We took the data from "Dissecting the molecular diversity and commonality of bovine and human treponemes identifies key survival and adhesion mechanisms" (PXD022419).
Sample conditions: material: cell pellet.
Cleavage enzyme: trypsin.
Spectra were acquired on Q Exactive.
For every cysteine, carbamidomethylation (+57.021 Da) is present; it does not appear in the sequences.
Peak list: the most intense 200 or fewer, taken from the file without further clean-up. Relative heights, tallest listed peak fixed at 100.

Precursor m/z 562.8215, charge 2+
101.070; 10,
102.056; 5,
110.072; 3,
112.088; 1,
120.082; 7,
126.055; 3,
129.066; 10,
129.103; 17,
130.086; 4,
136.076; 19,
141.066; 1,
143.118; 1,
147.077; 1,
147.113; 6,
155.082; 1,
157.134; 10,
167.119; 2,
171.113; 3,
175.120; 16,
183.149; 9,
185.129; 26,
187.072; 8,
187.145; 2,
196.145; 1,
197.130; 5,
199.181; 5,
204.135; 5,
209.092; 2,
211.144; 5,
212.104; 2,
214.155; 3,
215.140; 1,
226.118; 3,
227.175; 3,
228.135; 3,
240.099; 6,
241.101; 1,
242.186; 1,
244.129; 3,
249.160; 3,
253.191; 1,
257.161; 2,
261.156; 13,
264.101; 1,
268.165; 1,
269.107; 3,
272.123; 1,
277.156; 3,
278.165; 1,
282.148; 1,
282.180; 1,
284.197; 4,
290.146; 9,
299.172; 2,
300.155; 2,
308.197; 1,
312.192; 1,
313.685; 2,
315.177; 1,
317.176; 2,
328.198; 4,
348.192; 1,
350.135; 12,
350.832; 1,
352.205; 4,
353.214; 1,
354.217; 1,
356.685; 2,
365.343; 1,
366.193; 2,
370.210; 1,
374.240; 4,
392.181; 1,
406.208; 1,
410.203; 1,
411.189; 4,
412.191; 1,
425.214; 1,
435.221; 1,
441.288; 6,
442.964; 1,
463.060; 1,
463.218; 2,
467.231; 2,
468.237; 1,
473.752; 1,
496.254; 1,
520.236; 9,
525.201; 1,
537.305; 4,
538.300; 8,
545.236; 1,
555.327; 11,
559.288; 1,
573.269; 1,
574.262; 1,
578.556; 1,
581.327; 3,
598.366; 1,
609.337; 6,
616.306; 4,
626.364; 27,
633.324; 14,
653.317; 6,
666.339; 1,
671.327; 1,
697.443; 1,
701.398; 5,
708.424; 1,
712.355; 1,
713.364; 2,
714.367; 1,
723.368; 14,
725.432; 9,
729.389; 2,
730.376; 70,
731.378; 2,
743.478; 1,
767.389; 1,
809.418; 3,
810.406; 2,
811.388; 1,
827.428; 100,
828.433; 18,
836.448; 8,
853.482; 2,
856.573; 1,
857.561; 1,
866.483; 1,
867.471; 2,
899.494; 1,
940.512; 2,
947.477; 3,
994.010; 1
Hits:
1. IAIPPLTEDR: near certain
Chemical formula: C50H85N13O16
Precursor error: +4.2 ppm
Bonds covered: 7 of 9
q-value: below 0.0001
Protein match: Ribosome-recycling factor (frr, A0A0B7GRI9)
Location: 99-108
Measured neutral mass: 1123.628 Da
Order not fixed by the main ion series: I1-A2, T7-E8
Assignments:
102.056 → Imm-E
112.088 → Imm-R-NH3
157.134 → a2
167.119 → b2-H2O
175.120 → y1
183.149 → IP-CO internal
185.129 → b2
187.145 → LT-CO internal
197.130 → LT-H2O internal
211.144 → IP internal
215.140 → LT internal
282.180 → AIP internal
290.146 → y2
308.197 → IPP internal
312.192 → PLT internal
356.685 → y6-H2O²⁺
520.236 → y4
633.324 → y5
653.317 → PPLTED internal
730.376 → y6
731.378 → y6+i
809.418 → y7-H2O
810.406 → y7-NH3
827.428 → y7
828.433 → y7+i
940.512 → y8
Probable second peptide in the scan: KGAALNAVQIGEYLNK/3 at m/z 563.65, with y1 147.113, b3 257.161, y2 261.156, b4 328.198, y3 374.240, y4 537.305, b6 555.327, b7 626.364, y6 723.368, b8 725.432, y7 836.448